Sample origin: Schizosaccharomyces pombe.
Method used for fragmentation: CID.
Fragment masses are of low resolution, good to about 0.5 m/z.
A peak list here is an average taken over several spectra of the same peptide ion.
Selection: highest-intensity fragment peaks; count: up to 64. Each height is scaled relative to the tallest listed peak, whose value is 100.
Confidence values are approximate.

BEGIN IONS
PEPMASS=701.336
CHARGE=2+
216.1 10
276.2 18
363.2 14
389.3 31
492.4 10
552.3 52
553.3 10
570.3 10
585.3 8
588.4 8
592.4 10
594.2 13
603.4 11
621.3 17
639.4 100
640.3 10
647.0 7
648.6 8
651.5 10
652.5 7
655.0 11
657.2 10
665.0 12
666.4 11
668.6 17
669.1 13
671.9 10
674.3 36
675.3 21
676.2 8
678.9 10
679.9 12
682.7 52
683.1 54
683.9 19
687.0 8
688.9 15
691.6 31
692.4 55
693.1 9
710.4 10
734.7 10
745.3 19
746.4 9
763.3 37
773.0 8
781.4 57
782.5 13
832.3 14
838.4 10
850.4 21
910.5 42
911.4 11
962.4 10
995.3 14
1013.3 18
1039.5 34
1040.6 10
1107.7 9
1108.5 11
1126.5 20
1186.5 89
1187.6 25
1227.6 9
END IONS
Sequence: SQFEEAASYITR, very high
Modifications: none
Elemental formula: C61H92N16O22
Matched intensity: 58%
Bonds covered: 10 of 11
Labelled peaks:
276.2 → y2
389.3 → y3
552.3 → y4
639.4 → y5
710.4 → y6
781.4 → y7
910.5 → y8
1039.5 → y9
1186.5 → y10
216.1 → b2
363.2 → b3
621.3 → b5
763.3 → b7
850.4 → b8
1013.3 → b9
1126.5 → b10
1227.6 → b11
674.3 → b6-H2O
745.3 → b7-H2O
832.3 → b8-H2O
1108.5 → b10-H2O
553.3 → y4 iso1
640.3 → y5 iso1
746.4 → b7-H2O iso1
782.5 → y7 iso1
911.4 → y8 iso1
1040.6 → y9 iso1
1187.6 → y10 iso1